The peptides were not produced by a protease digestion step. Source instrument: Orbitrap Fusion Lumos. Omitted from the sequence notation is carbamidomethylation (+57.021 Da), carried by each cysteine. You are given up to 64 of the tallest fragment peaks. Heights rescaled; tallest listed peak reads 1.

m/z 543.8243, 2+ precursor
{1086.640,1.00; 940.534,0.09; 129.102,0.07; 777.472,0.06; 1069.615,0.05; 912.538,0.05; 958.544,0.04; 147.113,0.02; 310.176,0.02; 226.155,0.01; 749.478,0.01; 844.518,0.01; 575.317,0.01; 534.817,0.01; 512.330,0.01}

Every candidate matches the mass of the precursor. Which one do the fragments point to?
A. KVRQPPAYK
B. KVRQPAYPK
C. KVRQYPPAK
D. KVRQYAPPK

Option A.

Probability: 99%
Fragment ions: precursor at 1086.640, b8 at 940.534, y1-H2O at 129.102, b7 at 777.472, a8 at 912.538, y8 at 958.544, y1 at 147.113, y2 at 310.176, a7 at 749.478, y5 at 575.317, precursor-H2O++ at 534.817, b4 at 512.330